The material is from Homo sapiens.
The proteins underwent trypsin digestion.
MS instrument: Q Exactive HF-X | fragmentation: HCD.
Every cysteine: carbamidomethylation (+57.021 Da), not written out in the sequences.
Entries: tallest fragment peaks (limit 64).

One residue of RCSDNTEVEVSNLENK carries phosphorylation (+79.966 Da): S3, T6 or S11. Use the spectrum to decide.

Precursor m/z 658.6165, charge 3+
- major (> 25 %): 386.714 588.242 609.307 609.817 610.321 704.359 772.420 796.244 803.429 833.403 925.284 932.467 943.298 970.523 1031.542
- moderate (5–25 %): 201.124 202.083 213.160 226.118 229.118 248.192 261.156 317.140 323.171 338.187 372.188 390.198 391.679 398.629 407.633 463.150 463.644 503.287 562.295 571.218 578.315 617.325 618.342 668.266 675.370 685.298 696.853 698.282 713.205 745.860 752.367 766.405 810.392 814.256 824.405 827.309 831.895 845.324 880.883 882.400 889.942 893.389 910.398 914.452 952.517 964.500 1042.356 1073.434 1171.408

Fits S3, not T6: b5 at 713.205 and y13 2+ at 745.860. There is a fit between y6 at 704.359, y7 at 803.429 and y8 at 932.467 and S3, and none between y6 at 704.359, y7 at 803.429 and y8 at 932.467 and S11. Position of the modification: S3. Written out: RCS[Phospho]DNTEVEVSNLENK.

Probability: 99%
Annotation:
201.124 → int EV-CO
202.083 → int SN
229.118 → int EV
261.156 → y2
317.140 → b2
372.188 → y3-H2O
390.198 → y3
398.629 → b6-H2O 2+
407.633 → b6 2+
463.150 → b7-H2O 2+
463.644 → b7-NH3 2+
503.287 → y4
617.325 → y5
704.359 → y6
713.205 → b5
745.860 → y13 2+
796.244 → b6-H2O
803.429 → y7
814.256 → b6
845.324 → b7-H3PO4
914.452 → y8-H2O
925.284 → b7-H2O
932.467 → y8
943.298 → b7
1031.542 → y9
1042.356 → b8
1073.434 → b9-H3PO4
1171.408 → b9